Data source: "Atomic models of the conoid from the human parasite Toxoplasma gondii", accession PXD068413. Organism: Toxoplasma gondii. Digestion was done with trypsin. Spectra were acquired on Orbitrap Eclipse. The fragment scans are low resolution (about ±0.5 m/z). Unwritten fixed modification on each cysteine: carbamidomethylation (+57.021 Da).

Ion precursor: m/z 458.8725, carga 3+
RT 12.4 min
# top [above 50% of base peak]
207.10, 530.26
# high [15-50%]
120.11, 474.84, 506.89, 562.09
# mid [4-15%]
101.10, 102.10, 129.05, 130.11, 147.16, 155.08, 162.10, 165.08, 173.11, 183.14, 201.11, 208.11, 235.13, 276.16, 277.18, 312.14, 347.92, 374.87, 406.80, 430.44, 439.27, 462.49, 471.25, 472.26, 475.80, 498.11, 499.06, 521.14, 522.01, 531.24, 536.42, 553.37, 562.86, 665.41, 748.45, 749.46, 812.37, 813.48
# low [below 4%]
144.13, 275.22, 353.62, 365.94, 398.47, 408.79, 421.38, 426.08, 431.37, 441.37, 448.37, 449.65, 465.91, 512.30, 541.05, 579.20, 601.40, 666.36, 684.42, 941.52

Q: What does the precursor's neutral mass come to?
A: Applying (m/z − 1.00728) × 3 yields 1373.596 Da.

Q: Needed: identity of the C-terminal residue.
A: Lysine, K.

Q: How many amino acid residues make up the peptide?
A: 11 residues long.

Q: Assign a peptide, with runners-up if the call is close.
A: SFQAEM[Oxidation]ENM[Oxidation]KK
Confidence in the match: high
Other possibilities: n/a

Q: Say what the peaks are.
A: 120.11 F immonium, 129.05 y1-H2O, 147.16 y1, 207.10 a2, 235.13 b2, 275.22 y2, 406.80 y6(2+), 471.25 y7(2+), 498.11 y8-H2O(2+) or y8-NH3(2+), 506.89 y8(2+), 536.42 y4, 562.09 y9-H2O(2+) or y9-NH3(2+), 665.41 y5, 666.36 y5 iso1, 812.37 y6, 941.52 y7

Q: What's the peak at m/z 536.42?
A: Peak m/z 536.42 -> y4: the last 4 residues (NMKK), charge 1+.

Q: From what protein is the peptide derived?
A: Uncharacterized protein (TGME49_244470, S8GFE9), residues 1580 to 1590.

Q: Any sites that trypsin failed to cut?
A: 1, after K10.